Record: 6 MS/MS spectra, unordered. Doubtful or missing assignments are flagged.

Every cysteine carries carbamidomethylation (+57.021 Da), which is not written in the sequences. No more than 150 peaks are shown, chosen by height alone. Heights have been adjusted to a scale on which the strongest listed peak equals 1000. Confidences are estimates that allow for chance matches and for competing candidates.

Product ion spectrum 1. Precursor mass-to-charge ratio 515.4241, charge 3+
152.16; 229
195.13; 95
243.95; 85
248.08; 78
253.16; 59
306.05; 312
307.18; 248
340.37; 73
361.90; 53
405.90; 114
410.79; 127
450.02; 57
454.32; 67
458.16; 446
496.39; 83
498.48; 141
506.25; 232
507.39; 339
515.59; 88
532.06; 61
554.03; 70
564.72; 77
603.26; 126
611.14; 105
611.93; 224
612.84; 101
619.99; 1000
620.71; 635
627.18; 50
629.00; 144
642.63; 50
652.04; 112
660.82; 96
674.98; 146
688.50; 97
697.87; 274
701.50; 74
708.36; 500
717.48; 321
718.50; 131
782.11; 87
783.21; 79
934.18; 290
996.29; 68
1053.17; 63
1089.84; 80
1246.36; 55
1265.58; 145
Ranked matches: no peptide assigned
Precursor neutral mass: 1543.250 Da

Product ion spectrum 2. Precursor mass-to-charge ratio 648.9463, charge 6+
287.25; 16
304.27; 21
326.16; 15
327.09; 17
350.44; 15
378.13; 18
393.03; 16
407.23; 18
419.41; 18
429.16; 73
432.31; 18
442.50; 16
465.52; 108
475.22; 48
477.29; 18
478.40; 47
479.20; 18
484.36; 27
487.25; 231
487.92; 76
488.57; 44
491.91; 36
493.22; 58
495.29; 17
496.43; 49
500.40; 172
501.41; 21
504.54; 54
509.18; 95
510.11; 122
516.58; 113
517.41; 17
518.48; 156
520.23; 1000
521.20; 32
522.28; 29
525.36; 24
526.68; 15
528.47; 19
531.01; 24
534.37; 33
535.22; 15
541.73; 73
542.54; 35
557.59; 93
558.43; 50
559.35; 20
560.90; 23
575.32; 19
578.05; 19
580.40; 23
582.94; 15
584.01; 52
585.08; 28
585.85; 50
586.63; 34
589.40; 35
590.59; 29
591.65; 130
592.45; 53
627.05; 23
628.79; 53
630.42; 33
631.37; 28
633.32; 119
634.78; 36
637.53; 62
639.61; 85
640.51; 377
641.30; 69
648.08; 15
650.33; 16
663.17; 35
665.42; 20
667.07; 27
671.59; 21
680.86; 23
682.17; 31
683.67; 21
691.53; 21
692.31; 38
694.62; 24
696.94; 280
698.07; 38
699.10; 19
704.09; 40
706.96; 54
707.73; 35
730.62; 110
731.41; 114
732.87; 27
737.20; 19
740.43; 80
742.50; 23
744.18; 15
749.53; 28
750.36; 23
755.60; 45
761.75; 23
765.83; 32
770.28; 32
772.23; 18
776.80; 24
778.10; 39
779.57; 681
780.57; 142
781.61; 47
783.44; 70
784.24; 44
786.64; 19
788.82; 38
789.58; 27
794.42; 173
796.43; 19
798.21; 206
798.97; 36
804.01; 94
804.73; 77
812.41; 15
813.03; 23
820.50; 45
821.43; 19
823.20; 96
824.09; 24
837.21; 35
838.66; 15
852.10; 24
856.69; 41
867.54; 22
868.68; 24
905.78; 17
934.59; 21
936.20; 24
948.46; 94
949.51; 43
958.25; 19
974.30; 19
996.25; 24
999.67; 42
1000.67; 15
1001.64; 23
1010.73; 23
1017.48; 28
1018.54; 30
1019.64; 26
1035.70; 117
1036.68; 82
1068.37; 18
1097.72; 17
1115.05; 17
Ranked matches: not identified
Precursor neutral mass: 3887.634 Da

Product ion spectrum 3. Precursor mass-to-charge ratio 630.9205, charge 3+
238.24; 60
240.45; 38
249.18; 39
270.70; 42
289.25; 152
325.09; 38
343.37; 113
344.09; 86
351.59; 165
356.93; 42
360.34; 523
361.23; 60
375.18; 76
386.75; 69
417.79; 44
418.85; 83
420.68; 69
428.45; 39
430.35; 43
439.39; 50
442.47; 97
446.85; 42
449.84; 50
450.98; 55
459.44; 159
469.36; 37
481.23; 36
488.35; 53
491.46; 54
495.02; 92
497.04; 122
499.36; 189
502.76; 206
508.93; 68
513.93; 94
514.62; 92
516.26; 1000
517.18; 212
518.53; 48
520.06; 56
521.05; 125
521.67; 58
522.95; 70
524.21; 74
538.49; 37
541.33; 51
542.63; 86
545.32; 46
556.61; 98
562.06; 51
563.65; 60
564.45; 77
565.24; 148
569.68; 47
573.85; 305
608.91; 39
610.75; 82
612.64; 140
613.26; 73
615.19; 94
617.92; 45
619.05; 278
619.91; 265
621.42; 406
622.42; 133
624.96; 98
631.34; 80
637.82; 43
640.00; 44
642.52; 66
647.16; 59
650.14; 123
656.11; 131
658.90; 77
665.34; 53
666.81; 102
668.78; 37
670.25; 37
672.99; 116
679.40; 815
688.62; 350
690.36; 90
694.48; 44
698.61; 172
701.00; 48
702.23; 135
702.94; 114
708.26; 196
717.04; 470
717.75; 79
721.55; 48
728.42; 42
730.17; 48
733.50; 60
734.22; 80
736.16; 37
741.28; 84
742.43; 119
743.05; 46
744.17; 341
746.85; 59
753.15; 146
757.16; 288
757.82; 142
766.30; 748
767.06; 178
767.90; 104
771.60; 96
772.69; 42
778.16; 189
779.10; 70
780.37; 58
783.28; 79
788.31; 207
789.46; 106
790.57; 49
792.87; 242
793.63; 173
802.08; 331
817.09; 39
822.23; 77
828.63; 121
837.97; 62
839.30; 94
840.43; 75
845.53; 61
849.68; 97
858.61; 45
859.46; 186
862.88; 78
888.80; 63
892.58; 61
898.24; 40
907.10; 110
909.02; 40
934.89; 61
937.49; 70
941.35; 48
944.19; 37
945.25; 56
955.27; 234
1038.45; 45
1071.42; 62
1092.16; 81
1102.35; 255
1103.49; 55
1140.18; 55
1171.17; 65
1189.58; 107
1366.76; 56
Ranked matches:
- HET(ph)SSMSDFSWGVANR | 0.40
- HETS(ph)SMSDFSWGVANR | 0.40
- HETSS(ph)MSDFSWGVANR | 0.15
Precursor neutral mass: 1889.740 Da
Identified fragments, taking the likeliest candidate:
y2 289.25
y3 360.34
y3 13C 361.23
y4 459.44
b9-98^2+ 502.76
y5 516.26
b5-98 524.21
precursor-18^3+ 624.96
b11^2+ 688.62
y6 702.23
b12^2+ 717.04
b6 753.15
b13^2+ 766.30
b14-18^2+ 792.87
b14^2+ 802.08
y15-98^2+ 828.63
b8 955.27
b9 1102.35
b9 13C 1103.49

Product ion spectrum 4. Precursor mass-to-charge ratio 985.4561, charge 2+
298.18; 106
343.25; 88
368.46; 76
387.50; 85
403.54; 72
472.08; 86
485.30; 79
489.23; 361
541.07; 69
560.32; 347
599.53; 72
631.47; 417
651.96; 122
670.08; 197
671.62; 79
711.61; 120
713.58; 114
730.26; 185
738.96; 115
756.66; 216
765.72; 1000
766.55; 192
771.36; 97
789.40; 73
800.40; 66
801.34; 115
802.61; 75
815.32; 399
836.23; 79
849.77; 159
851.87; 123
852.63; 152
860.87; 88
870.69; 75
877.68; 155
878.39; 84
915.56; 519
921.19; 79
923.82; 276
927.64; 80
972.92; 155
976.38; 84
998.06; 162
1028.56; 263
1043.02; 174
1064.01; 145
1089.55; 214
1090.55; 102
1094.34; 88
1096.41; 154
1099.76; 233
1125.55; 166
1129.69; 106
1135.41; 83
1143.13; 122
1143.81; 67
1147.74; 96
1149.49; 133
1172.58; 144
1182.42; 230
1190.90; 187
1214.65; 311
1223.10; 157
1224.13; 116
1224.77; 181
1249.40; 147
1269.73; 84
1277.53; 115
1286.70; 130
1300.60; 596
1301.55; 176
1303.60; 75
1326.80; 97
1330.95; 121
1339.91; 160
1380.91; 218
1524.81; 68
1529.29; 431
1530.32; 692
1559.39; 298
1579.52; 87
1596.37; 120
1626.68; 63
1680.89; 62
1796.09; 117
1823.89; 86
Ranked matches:
- S(ph)SSVPFADALNAVAADAQR | 0.65
- SS(ph)SVPFADALNAVAADAQR | 0.25
- SSS(ph)VPFADALNAVAADAQR | 0.10
Precursor neutral mass: 1968.898 Da
Identified fragments, taking the likeliest candidate:
b4-98 343.25
y4 489.23
y5 560.32
y6 631.47
y7 730.26
y15^2+ 765.72
y8 801.34
y16^2+ 815.32
y9 915.56
precursor-18^2+ 976.38
y10 1028.56
y11 1099.76
y12 1214.65

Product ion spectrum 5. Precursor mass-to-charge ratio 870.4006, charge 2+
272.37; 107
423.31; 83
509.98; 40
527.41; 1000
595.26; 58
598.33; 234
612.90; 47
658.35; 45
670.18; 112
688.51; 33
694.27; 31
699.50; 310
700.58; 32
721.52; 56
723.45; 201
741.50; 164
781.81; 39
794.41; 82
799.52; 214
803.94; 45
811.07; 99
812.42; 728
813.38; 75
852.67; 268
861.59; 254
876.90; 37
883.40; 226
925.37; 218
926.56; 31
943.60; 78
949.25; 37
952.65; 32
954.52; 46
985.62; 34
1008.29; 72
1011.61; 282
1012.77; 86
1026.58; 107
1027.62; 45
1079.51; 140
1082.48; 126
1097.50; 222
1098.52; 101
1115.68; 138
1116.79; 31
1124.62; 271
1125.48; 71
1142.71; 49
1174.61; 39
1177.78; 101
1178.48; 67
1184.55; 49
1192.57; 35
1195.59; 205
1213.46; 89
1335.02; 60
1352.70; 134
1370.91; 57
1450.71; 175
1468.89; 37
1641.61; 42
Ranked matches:
- TS(ph)SSGGTAGAALTAPSAPR | 0.25
- TSS(ph)SGGTAGAALTAPSAPR | 0.25
- T(ph)SSSGGTAGAALTAPSAPR | 0.20
- TSSS(ph)GGTAGAALTAPSAPR | 0.20
Precursor neutral mass: 1738.787 Da
Identified fragments, taking the likeliest candidate:
y2 272.37
y5 527.41
y6 598.33
b7 658.35
b9-98 688.51
y7 699.50
y7 13C 700.58
y8-18 794.41
y18-18^2+ 811.07
y8 812.42
y8 13C 813.38
precursor-18^2+ 861.59
y9 883.40
b12-98 943.60
y10 954.52
y11 1011.61
y11 13C 1012.77
y12 1082.48
b14-98 1115.68
b14-98 13C 1116.79
b13-18 1124.62
b13-18 13C 1125.48
b13 1142.71
b14-18 1195.59
b14 1213.46
b17-98 1370.91
b17-18 1450.71
b17 1468.89

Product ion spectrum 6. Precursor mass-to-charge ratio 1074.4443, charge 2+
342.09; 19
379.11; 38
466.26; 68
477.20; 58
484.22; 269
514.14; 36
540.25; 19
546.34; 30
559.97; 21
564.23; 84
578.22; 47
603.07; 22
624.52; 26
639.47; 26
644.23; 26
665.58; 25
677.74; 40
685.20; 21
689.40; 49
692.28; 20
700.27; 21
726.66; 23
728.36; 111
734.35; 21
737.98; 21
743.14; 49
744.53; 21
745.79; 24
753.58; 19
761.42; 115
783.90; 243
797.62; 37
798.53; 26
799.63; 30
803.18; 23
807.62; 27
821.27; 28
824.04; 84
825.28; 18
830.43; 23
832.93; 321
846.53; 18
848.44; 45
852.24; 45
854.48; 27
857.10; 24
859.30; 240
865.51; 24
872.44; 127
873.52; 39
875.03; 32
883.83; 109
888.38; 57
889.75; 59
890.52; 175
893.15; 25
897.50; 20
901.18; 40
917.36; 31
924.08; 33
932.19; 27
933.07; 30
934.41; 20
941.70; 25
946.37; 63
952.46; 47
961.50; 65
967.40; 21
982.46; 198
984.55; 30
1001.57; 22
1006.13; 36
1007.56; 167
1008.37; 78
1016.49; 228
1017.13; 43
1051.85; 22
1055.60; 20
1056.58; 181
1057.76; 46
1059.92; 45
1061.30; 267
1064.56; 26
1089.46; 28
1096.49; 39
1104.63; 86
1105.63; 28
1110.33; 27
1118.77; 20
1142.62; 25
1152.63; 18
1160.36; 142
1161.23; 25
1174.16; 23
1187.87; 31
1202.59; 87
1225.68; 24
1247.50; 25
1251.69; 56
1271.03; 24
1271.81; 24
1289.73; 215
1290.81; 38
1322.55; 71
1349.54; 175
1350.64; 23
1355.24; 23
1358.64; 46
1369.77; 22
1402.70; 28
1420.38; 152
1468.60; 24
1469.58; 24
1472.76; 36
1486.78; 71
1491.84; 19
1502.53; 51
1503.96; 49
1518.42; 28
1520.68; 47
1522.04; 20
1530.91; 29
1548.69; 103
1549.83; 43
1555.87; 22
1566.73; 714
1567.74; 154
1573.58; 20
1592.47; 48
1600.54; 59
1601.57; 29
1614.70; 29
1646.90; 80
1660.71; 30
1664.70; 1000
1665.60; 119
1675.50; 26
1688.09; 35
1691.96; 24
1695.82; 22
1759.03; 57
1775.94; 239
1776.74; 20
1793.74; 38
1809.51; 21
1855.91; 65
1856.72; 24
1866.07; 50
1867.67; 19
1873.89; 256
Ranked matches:
- SPVAEPFAM(ox)DVESQS(ph)SDGAK | 0.60
- SPVAEPFAM(ox)DVES(ph)QSSDGAK | 0.30
- SPVAEPFAM(ox)DVESQSS(ph)DGAK | 0.10
Precursor neutral mass: 2146.874 Da
Identified fragments, taking the likeliest candidate:
b5-18 466.26
y5 477.20
b5 484.22
y6-98 546.34
b6-17 564.23
y6 644.23
a7 700.27
b7 728.36
y8-98 761.42
y15-98^2+ 783.90
y15-18^2+ 824.04
y15^2+ 832.93
y8 859.30
y17-98^2+ 883.83
y9-98 890.52
b9 946.37
b10 1061.30
y11-98 1104.63
y11-98 13C 1105.63
b11 1160.36
b11 13C 1161.23
y11 1202.59
b12 1289.73
b12 13C 1290.81
y13-98 1322.55
y12 1349.54
y12 13C 1350.64
b13-18 1358.64
y13 1420.38
y15-98 1566.73
b15-98 1573.58
b16-98 1660.71
y15 1664.70
y15 13C 1665.60
y16-98 1695.82
b17-98 1775.94
y16 1793.74
b17 1873.89

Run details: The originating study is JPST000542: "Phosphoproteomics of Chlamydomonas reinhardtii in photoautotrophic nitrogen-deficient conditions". Digestion of the proteins employed trypsin. Instrument: LTQ Orbitrap. The fragment scans are low resolution (about ±0.5 m/z).